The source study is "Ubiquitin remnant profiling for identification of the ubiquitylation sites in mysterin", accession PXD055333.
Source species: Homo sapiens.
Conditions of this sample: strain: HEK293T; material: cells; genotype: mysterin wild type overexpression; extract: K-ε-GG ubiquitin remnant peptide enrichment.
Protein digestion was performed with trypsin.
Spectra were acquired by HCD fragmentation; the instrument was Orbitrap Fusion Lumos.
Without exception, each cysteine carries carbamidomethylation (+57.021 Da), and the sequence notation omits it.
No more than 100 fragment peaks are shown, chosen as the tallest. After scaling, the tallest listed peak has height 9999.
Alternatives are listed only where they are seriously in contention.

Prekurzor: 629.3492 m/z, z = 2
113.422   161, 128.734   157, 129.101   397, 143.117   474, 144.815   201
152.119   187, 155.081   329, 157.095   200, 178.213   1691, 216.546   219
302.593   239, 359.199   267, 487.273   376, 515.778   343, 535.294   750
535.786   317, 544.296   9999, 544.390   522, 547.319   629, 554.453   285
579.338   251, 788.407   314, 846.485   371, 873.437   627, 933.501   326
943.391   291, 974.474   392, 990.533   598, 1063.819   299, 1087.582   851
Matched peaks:
544.30  y10 2+
1087.58  y10
535.29  y10-H2O 2+
547.32  y5
990.53  y9
143.12  a2
846.49  y7
155.08  PG internal
933.50  y8
535.79  y10-NH3 2+
Peptide: GLPGSGK[GG]STLAR
Confidence in the match: 90%
Modifications: a diglycine remnant of ubiquitin on K7
Formula: C52H92N18O18
Precursor mass error: +0.1 ppm
Matched intensity: 66%
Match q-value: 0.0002
Species: Homo sapiens
Precursor neutral mass: 1256.684 Da
Order not shown by the fragments: G1-L2, G6-K7, S8-R12